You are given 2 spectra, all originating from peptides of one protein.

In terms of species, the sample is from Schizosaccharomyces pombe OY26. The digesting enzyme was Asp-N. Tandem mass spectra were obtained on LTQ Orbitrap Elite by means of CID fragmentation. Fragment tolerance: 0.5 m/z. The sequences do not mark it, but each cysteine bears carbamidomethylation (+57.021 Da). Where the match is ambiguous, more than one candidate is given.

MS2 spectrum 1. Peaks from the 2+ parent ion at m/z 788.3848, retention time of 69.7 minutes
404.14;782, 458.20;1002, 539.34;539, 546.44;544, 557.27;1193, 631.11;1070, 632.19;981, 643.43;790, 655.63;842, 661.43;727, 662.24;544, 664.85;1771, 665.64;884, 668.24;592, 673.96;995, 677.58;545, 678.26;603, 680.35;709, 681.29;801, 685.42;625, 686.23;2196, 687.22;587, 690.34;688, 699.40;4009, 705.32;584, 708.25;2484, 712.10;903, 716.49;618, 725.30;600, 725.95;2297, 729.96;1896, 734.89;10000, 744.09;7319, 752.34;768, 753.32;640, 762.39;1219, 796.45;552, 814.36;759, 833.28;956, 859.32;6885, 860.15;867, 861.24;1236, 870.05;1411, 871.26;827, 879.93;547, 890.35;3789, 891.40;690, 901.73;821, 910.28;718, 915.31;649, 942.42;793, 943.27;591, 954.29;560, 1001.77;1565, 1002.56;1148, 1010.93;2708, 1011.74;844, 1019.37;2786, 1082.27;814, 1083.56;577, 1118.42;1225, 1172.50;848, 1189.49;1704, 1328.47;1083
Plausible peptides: {"DTGIAVEGATDAARSAA": "99%"}
Fragment assignments: 734.89 [b16-H2O++] | 744.09 [b16++] | 699.40 [b15-H2O++] | 890.35 [y10] | 1019.37 [y11] | 708.25 [b15++] | 686.23 [b7] | 664.85 [b14++] | 1189.49 [y13] | 1118.42 [y12] | 762.39 [y8] | 557.27 [b6] | 1328.47 [b14] | 458.20 [b5] | 833.28 [y9] | 1172.50 [b13] | 404.14 [y4] | 814.36 [b9] | 680.35 [y15++] | 891.40 [y10 iso1] | 915.31 [b10] | 725.30 [b8-H2O] | 668.24 [b7-H2O] | 687.22 [b7 iso1] | 1083.56 [b12-H2O] | 539.34 [b6-H2O]

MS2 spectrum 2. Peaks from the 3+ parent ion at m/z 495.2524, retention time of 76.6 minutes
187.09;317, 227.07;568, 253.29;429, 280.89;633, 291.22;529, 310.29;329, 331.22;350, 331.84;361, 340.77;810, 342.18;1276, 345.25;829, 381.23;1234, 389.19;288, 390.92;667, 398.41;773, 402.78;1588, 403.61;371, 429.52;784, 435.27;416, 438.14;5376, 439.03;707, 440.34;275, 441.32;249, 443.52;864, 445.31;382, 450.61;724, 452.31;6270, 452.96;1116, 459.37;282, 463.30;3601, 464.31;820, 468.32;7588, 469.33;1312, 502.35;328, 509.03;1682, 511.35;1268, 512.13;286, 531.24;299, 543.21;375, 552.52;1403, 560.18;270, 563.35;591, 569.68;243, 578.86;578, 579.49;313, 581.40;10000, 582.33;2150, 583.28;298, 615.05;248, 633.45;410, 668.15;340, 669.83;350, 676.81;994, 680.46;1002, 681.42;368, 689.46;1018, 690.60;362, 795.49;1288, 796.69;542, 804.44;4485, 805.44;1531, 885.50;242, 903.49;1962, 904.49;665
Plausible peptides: {"DHPIPEDVLSAYK": "99%"}
Fragment assignments: 581.40 [y5] | 468.32 [y4] | 452.31 [b8++] | 804.44 [b7] | 463.30 [b4] | 582.33 [y5 iso1] | 903.49 [b8] | 509.03 [b9++] | 402.78 [b7++] | 805.44 [b7 iso1] | 552.52 [b10++] | 469.33 [y4 iso1] | 795.49 [y7] | 511.35 [y9++] | 381.23 [y3] | 689.46 [b6] | 680.46 [y6] | 443.52 [b8-H2O++] | 345.25 [b6++] | 464.31 [b4 iso1] | 340.77 [y6++] | 398.41 [y7++] | 904.49 [b8 iso1] | 563.35 [y5-H2O] | 796.69 [y7 iso1] | 291.22 [y5++] | 253.29 [b2] | 445.31 [b4-H2O] | 681.42 [y6 iso1] | 690.60 [b6 iso1] | 310.29 [y2] | 885.50 [b8-H2O]

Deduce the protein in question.
Plasma membrane ATPase 1 (pma1, P09627).

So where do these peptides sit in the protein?
DHPIPEDVLSAYK (485-497), DTGIAVEGATDAARSAA (644-660).

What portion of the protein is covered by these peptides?
30 of 919 amino acid residues (3%).